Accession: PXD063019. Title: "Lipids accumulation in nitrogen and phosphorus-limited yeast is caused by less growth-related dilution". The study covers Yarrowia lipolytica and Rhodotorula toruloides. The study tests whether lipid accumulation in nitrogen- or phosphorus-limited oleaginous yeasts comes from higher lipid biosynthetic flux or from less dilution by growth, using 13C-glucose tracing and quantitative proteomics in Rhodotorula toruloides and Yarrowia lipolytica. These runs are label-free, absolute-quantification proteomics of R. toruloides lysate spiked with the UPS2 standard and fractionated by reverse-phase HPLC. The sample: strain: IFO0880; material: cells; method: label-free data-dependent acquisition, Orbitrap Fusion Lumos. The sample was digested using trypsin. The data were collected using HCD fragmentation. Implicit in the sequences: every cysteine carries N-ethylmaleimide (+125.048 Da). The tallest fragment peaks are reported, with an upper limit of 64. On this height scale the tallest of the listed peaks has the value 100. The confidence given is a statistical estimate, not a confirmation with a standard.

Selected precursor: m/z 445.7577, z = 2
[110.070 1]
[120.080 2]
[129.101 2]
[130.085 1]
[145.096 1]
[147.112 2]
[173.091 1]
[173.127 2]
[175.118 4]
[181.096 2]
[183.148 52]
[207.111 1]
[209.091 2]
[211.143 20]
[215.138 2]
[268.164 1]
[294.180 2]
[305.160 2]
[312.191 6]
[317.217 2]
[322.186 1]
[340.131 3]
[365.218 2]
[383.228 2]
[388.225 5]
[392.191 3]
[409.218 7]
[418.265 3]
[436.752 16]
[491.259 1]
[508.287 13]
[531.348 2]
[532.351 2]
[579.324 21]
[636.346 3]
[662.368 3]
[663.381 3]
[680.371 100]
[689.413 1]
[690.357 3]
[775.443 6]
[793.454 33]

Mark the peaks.
- 175.118: y1
- 322.186: y2
- 409.218: y3
- 508.287: y4
- 579.324: y5
- 680.371: y6
- 793.454: y7
- 211.143: b2
- 312.191: b3
- 383.228: b4
- 305.160: y2-NH3
- 392.191: y3-NH3
- 491.259: y4-NH3
- 775.443: y7-H2O
- 388.225: y7-H2O++
- 294.180: b3-H2O
- 365.218: b4-H2O
- 183.148: a2
- 436.752: p-H2O++
- 145.096: int. TA-CO
- 173.091: int. TA
- 215.138: int. LT
- 120.080: immonium F

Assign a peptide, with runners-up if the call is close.
1) PLTAVSFR: 0.99

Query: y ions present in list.
y1, y2, y3, y4, y5, y6 and y7.